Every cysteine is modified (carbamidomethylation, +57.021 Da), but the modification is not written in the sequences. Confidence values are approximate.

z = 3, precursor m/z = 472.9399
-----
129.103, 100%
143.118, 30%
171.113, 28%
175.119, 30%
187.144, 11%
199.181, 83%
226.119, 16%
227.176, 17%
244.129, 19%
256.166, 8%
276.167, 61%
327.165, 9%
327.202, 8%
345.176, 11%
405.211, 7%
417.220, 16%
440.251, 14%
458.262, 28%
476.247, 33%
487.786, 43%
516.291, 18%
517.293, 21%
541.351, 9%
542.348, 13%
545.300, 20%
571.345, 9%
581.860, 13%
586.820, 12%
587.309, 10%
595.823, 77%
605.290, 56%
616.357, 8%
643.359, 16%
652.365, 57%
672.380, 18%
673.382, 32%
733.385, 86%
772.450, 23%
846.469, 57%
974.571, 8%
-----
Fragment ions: 175.119 -> y1, 199.181 -> a2, 227.176 -> b2, 244.129 -> int(DK), 276.167 -> y2, 327.165 -> int(TDK-H2O), 345.176 -> int(TDK), 405.211 -> y3, 458.262 -> int(LTDK), 476.247 -> y4, 487.786 -> y8^2, 545.300 -> y9^2, 571.345 -> b5, 586.820 -> y10-H2O^2, 587.309 -> y10-NH3^2, 595.823 -> y10^2, 605.290 -> y5, 643.359 -> y11-H2O^2, 652.365 -> y11^2, 733.385 -> y6, 846.469 -> y7, 974.571 -> y8
Candidate peptides: {"ILTDKLKEAETR": "near certain, 99%"}
Modified residues: none; Chemical formula: C61H109N17O21; Precursor mass error: -0.4 ppm; Explained intensity: 66%; Cleavages seen: 11 of 11; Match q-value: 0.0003; Neutral mass: 1415.798 Da; Order taken from the database: none

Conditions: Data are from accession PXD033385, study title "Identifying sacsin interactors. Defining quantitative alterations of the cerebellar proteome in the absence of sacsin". Organisms in this study: Homo sapiens and Mus musculus. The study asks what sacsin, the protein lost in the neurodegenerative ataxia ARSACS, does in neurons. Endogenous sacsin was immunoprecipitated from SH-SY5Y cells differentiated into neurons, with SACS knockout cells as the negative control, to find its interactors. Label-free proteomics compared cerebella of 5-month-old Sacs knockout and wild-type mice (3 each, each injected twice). Mouse cerebellum lysed in 8 M urea, in-solution trypsin digestion, label-free nLC-ESI-MS/MS on Orbitrap Exploris 480; sacsin immunoprecipitation eluates from differentiated SH-SY5Y cells analysed on Q Exactive HF. Sample details: strain: SH-SY5Y; material: SH-SY5Y cells differentiated into neurons; genotype: wild type; treatment: anti-sacsin immunoprecipitation; extract: sacsin immunoprecipitation eluate; method: Q Exactive HF. The protease used was trypsin. The peptide ions were fragmented by HCD.